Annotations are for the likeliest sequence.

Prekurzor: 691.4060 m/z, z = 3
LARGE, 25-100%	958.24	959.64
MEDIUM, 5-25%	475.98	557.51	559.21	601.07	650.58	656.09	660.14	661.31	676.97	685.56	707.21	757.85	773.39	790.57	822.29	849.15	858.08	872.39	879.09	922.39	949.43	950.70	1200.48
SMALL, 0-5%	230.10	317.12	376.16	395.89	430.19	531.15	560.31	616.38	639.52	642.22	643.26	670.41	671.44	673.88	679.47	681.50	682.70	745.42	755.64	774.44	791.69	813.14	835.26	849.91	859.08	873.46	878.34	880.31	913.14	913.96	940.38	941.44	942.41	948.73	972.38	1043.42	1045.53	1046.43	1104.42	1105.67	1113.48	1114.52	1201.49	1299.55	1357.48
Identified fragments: [(317.12, "b1"), (376.16, "y1"), (395.89, "y3^2"), (430.19, "b2"), (475.98, "y4^2"), (557.51, "y5^2"), (559.21, "b3"), (560.31, "b3+i"), (601.07, "y6^2"), (650.58, "y7^2"), (660.14, "b4"), (670.41, "b10^2"), (685.56, "p-H2O^3"), (707.21, "y8^2"), (757.85, "y9^2"), (773.39, "b5"), (774.44, "b5+i"), (790.57, "y3"), (791.69, "y3+i"), (822.29, "y10^2"), (849.15, "b11^2"), (872.39, "b6"), (873.46, "b6+i"), (878.34, "y11^2"), (941.44, "b7-H2O"), (942.41, "b7-H2O+i"), (950.70, "y4"), (959.64, "b7"), (1200.48, "y6"), (1201.49, "y6+i")]
Best candidate: [TMT6plex]-SLETLVSYC[Carbamidomethyl]GK[TMT6plex]K[TMT6plex] [very strong]
Modifications: a TMT 6/10/11-plex tag on the N-terminus, carbamidomethylation on C9, a TMT 6/10/11-plex tag on K11 and a TMT 6/10/11-plex tag on K12
Theoretical neutral mass: 2071.1956 Da
Matched intensity: 55%
From protein: Ribosome biogenesis protein MAK21 (MAK21, Q12176)
Taxon: Saccharomyces cerevisiae
Neutral mass: 2071.196 Da
Residues the ladder does not order: none

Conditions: The sample originates from Saccharomyces cerevisiae. MS2 resolution: low (0.5 m/z tolerance).